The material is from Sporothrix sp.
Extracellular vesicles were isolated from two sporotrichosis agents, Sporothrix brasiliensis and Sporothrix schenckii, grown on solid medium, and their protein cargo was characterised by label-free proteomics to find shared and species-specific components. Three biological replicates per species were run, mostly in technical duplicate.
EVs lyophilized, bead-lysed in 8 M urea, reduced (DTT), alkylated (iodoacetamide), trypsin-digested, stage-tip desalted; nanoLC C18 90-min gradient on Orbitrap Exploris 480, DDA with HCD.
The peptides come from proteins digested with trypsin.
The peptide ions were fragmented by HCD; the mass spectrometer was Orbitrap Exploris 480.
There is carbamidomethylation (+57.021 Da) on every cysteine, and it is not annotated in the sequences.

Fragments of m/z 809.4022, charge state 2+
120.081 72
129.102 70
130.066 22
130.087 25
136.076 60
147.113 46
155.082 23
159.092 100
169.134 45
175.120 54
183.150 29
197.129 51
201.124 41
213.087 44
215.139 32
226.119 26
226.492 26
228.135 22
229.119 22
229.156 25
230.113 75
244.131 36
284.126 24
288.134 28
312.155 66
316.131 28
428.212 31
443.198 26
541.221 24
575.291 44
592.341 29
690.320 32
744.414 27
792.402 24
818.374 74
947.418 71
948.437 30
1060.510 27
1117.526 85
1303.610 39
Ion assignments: y1 at 147.11; b2 at 213.09; b3 at 312.16; b4 at 443.20; y1-H2O at 129.10; y1-NH3 at 130.09
ID: DPVMVQSAELMNVGK [highly likely]
Calculated monoisotopic mass: 1616.7902 Da
Backbone bonds with an ion: 4 of 14
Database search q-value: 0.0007
Observed mass: 1616.790 Da
Stretches of unproven order: D1-P2, V5-G14